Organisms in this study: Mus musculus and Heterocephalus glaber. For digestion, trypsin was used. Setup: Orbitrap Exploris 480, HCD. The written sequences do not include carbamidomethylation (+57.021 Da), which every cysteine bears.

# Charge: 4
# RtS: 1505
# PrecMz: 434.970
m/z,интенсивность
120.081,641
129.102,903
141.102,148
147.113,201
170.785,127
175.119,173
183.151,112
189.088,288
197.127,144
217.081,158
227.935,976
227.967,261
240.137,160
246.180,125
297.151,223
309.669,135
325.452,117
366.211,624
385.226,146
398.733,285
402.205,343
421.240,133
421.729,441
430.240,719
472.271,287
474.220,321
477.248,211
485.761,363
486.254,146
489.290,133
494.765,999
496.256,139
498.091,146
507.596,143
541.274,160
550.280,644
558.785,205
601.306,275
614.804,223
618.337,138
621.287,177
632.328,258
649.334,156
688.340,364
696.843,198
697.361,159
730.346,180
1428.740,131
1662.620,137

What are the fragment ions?
175.119 -> y(1); 489.290 -> y(4); 618.337 -> y(5); 309.669 -> y(5) 2+; 366.211 -> y(6) 2+; 430.240 -> y(7) 2+; 494.765 -> y(8) 2+; 558.785 -> y(9) 2+; 632.328 -> y(10) 2+; 696.843 -> y(11) 2+; 507.596 -> y(12) 3+; 217.081 -> b(2); 474.220 -> b(4); 621.287 -> b(5); 385.226 -> y(3)-NH3; 472.271 -> y(4)-NH3; 601.306 -> y(5)-NH3; 421.240 -> y(7)-H2O 2+; 421.729 -> y(7)-NH3 2+; 485.761 -> y(8)-H2O 2+; 486.254 -> y(8)-NH3 2+; 550.280 -> y(9)-NH3 2+; 688.340 -> y(11)-NH3 2+; 189.088 -> a(2); 120.081 -> Imm-F

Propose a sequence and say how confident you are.
SEKEFQEQLESARR - 99%

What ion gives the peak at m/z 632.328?
m/z 632.328 corresponds to y(10) 2+, i.e. the last 10 residues (FQEQLESARR), charge 2+.

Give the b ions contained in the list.
b2, b4 and b5.